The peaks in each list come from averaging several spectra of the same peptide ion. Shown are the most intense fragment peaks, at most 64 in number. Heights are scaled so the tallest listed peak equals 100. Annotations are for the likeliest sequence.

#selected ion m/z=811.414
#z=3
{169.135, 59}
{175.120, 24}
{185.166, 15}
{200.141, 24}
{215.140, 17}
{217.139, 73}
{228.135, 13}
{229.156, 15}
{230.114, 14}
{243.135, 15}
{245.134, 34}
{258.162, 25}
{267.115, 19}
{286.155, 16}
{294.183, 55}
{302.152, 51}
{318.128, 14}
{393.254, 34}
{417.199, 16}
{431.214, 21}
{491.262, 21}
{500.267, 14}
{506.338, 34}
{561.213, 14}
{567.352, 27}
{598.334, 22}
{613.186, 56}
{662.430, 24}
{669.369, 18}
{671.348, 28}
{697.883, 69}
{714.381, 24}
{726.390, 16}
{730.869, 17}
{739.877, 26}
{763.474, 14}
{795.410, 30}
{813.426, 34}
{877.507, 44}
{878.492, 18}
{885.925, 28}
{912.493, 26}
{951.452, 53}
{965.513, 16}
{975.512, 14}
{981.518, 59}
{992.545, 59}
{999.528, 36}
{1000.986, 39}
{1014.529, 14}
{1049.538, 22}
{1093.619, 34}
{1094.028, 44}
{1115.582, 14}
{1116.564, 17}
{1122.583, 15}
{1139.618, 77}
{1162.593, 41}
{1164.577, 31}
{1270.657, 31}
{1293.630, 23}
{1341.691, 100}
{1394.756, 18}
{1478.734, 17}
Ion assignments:
- 1139.618: y10+
- 992.545: y9+
- 981.518: b12-H2O+
- 294.183: y2+
- 1162.593: b13+
- 999.528: b12+
- 393.254: y3+
- 506.338: y4+
- 813.426: b10+
- 1270.657: y11+
- 795.410: b10-H2O+
- 912.493: b11+
- 200.141: internal NI-CO
- 662.430: y6+
- 1293.630: b14+
- 598.334: b7+
- 491.262: b12-H2O++
- 669.369: b8+
- 726.390: b9+
- 1122.583: y10-NH3+
- 975.512: y9-NH3+
- 763.474: y7+
- 500.267: b12++
- 228.135: internal NI
Matches:
1. KGGNIGAAGSVSYMFDNTGVIVFK (prob. 0.99)
Modified residues: none
Molecular formula: C109H170N28O33S
Matched intensity: 38%
Bonds covered: 14 of 23
Protein: Probable transcriptional regulatory protein YeeN (yeeN, P0A8A2)
Protein positions: 117-140
Taxon: Escherichia coli

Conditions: Sample from Escherichia coli. Which fragmentation method? HCD.